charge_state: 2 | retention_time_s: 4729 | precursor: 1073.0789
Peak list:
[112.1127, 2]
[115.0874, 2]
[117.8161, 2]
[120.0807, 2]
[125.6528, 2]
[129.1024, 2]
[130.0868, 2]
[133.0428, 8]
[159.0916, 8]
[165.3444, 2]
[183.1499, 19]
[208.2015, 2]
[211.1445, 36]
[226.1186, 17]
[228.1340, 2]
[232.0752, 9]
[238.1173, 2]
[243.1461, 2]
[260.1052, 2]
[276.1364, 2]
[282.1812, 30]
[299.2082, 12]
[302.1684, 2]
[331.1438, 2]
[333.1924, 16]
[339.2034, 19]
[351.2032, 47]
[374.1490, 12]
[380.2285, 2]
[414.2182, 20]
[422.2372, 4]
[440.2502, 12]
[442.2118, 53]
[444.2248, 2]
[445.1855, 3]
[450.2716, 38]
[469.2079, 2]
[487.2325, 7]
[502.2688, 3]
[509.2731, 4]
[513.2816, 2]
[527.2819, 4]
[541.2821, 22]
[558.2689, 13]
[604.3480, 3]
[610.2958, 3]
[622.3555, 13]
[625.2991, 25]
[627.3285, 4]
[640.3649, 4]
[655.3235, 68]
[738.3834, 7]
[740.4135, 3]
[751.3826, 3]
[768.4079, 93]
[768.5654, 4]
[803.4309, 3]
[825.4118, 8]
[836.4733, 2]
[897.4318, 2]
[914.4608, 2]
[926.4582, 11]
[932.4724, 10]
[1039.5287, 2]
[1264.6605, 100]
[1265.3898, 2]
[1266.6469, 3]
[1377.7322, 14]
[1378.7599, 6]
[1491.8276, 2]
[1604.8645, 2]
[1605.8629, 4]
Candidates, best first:
1. (+26)-LAAC(cam)VNLIPQITSIYEWK | 90%
Matched intensity: 77%; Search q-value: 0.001; Source protein: Protein CutA (CUTA, O60888); Neutral mass: 2144.143 Da
Fragment assignments: [(1264.6605, "y10+"), (768.4079, "b7+"), (655.3235, "b6+"), (442.2118, "b4+"), (211.1445, "b2+"), (282.1812, "b3+"), (625.2991, "y4+"), (541.2821, "b5+"), (414.2182, "a4+"), (339.2034, "int. IPQ"), (183.1499, "a2+"), (226.1186, "int. PQ"), (333.1924, "y2+"), (1377.7322, "y11+"), (440.2502, "int. PQIT"), (374.1490, "int. C(cam)VN"), (926.4582, "y7+"), (232.0752, "int. AC(cam)"), (825.4118, "y6+"), (159.0916, "immonium W"), (133.0428, "immonium C(cam)"), (738.3834, "y5+"), (487.2325, "int. C(cam)VNL"), (627.3285, "a6+"), (527.2819, "int. PQITS"), (1605.8629, "y13+ isotope"), (640.3649, "int. PQITSI"), (445.1855, "int. AC(cam)VN"), (740.4135, "a7+"), (751.3826, "b7-NH3+"), (1604.8645, "y13+"), (129.1024, "y1-H2O+"), (260.1052, "int. C(cam)V"), (112.1127, "a1+"), (331.1438, "int. AC(cam)V"), (228.1340, "int. NL"), (302.1684, "int. ITS"), (513.2816, "a5+"), (444.2248, "y3-H2O+"), (130.0868, "y1-NH3+")]

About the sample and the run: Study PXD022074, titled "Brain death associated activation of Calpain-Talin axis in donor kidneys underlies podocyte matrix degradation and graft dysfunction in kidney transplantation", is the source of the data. The sample material stems from Homo sapiens. Sample details: run type: fraction series; material: kidney cortex biopsy, pooled; fraction: gel slice 22. The digesting enzyme was trypsin. These spectra were measured on Q Exactive HF.